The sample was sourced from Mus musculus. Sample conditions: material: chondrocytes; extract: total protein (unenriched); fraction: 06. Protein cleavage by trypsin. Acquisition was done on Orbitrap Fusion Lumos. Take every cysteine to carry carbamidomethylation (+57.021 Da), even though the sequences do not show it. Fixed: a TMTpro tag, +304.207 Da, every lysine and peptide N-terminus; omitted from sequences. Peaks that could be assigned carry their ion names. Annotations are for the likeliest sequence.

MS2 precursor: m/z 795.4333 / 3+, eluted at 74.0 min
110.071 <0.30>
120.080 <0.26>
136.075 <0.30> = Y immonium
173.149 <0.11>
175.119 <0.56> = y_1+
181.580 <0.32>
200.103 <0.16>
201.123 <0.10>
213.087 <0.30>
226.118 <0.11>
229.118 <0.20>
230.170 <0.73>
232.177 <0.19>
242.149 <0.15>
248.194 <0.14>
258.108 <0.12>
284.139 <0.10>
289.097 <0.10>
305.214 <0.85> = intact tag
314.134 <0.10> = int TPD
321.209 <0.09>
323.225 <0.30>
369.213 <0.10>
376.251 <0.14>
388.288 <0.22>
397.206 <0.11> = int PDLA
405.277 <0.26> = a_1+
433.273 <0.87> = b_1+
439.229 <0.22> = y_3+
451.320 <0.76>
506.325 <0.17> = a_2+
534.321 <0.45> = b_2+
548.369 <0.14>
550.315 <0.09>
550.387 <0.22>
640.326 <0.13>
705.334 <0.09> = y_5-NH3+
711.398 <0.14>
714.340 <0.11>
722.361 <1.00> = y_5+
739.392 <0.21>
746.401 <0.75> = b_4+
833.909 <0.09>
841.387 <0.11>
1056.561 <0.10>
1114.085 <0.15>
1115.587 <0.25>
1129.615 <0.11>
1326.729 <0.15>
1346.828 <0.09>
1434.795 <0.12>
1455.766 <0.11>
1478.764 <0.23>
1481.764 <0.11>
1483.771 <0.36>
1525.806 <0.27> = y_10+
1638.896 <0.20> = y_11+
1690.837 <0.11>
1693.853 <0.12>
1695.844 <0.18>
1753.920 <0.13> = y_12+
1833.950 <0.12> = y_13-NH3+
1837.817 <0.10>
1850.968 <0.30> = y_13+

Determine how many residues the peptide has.
15 residues long.

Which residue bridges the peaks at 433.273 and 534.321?
The residue matching the gap of 101.048 is threonine (T), residue mass 101.048.

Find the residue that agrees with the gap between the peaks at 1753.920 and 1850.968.
The distance between the peaks is 97.048, which fits the residue mass of proline (P), 97.053.

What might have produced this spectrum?
QTPDLAENGKPWTYR
Match confidence: 0.99
Not ruled out: n/a

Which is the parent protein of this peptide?
Myb-binding protein 1A (Mybbp1a, Q7TPV4), residues 528 to 542.

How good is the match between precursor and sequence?
Calculated m/z 795.4333 implies an error of 0.0 ppm.

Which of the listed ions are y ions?
y1, y3, y5, y10, y11, y12 and y13.